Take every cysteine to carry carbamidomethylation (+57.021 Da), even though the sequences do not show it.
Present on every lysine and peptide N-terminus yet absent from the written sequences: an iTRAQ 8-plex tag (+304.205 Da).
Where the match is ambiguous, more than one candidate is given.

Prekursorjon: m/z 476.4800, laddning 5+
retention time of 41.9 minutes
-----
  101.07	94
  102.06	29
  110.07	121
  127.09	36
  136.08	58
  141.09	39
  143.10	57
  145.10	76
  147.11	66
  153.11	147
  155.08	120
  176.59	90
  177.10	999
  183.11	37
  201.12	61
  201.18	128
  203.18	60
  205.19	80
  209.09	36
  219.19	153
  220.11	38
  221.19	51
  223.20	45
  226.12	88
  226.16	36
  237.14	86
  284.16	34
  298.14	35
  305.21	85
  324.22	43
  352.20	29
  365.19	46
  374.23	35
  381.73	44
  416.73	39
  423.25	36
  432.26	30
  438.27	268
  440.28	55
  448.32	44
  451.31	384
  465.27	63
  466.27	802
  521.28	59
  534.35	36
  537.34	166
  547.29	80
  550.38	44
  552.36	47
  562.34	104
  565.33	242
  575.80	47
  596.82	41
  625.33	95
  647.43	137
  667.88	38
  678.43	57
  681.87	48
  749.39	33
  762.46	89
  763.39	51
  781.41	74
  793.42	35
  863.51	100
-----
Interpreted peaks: y1 (451.31), y1²⁺ (226.16), y2 (550.38), y4 (678.43), b4²⁺ (416.73), b6²⁺ (547.29), b7²⁺ (596.82), b8²⁺ (625.33), b9²⁺ (681.87), Q immonium (101.07), H immonium (110.07), Y immonium (136.08), cleaved tag (305.21)
Peptide candidates:
1. VHQYFNVGLIQPGAVK, 90%
Elemental formula: C97[13C]14H176N28[15N]2O27; Monoisotopic mass: 2377.3732 Da; Explained intensity: 18%; Bond coverage: 8 of 15; Neutral mass: 2377.364 Da; Order not fixed by the main ion series: V1-Y4, F5-N6, I10-P12, G13-A14

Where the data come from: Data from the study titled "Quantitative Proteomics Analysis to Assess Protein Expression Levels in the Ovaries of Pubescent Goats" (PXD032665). Sample organism: Capra hircus. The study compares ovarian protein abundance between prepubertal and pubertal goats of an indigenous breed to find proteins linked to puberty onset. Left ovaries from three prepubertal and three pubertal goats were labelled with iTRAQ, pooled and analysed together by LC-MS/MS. Experimental condition: strain: Anhui white goat; material: ovary; itraq mix: prepubertal and pubertal ovaries. Digestion: trypsin. Instrument: Q Exactive HF.